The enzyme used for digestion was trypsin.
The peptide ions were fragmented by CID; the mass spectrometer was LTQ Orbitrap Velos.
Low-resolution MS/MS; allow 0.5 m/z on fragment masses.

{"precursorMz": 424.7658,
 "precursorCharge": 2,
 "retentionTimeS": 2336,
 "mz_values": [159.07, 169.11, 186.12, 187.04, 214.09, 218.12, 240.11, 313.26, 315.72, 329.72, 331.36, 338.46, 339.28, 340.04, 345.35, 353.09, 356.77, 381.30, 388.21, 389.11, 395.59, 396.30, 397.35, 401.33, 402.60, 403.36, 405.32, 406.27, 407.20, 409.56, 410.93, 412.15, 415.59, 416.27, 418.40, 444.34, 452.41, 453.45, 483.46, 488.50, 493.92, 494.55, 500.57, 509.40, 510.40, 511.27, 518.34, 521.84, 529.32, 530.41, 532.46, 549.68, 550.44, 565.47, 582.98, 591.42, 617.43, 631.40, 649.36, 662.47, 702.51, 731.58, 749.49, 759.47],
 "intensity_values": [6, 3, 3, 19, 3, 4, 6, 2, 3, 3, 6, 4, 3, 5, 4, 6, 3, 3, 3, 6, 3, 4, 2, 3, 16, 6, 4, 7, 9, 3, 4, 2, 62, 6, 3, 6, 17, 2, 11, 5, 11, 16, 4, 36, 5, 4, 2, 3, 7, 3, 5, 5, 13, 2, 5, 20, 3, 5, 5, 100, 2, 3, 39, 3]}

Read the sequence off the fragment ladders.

Since the precursor at m/z 424.7658 has charge 2+, its neutral mass is 847.517 Da.

y series, C-terminal residue first, counted from water plus a proton (19.018):
y2 218.12: +199.10 = maybe A + K/Q; order not shown
y3 331.36: +113.24 = L/I
y4 444.34: +112.98 = L/I
y5 591.42: +147.08 = F
y6 662.47: +71.05 = A
y7 749.49: +87.02 = S
From the final y ion to the full peptide (MH+): 99.03 = V

b series | from N-terminus | start H+ (1.007):
b ion 187.04: +186.03 = maybe W, or A + D, or E + G, or S + V; order not shown
b ion 405.32: +218.28 = maybe A + F, or A + M(+15.99), or C + D, or M + S; order not shown
b ion 518.34: +113.02 = L/I
b ion 631.40: +113.06 = L/I
b ion 702.51: +71.11 = A
The whole peptide (MH+ - H2O) lies 128.00 above the last b ion, matching K/Q

Match = VSAFILAK, mass (calc.) = 847.517 Da. These steps cannot tell L from I or K from Q.

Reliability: very high
Peak annotations: 218.12 is y2 | 331.36 is y3 | 444.34 is y4 | 591.42 is y5 | 662.47 is y6 | 749.49 is y7 | 187.04 is b2 | 405.32 is b4 | 518.34 is b5 | 631.40 is b6 | 702.51 is b7 | 313.26 is y3-H2O | 169.11 is b2-H2O | 240.11 is b3-H2O | 159.07 is a2 | 415.59 is p-H2O^2